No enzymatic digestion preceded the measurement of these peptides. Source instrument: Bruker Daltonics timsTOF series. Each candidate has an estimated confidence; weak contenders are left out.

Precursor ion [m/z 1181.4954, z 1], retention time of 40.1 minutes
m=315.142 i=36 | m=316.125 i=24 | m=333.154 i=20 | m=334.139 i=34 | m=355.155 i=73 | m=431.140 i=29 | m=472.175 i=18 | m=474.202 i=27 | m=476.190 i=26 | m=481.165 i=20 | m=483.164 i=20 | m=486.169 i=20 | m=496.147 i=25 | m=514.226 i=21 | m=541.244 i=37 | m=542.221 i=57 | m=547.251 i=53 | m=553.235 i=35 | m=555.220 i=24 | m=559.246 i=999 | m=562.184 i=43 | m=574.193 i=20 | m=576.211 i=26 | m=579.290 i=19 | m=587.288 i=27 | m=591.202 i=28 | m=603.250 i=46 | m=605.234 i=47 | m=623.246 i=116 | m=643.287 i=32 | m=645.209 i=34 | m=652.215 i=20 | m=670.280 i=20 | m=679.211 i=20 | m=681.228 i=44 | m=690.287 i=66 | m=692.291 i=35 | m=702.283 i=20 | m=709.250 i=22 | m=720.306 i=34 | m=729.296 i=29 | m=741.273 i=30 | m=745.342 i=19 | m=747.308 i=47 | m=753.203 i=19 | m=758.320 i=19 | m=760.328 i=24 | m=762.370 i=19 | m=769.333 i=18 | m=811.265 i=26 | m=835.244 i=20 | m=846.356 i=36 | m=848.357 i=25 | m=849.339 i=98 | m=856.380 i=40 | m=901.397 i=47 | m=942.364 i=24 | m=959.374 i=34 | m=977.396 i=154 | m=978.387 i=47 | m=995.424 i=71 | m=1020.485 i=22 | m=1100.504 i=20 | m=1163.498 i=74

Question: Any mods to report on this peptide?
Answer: Modifications to report: none.

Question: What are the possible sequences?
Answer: GEFTGMPEQW
Confidence in the match: confident
Other possibilities: none in contention

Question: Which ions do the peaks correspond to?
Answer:
  315.142 y2-H2O
  333.154 y2
  334.139 b3
  355.155 internal-PEQ
  541.244 y4-H2O
  559.246 y4
  605.234 b6-H2O
  623.246 b6
  690.287 y5
  702.283 b7-H2O
  729.296 y6-H2O
  747.308 y6
  848.357 y7
  849.339 b8
  977.396 b9
  978.387 b9 isotope
  995.424 y8

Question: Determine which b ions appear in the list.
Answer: b3, b6, b8 and b9.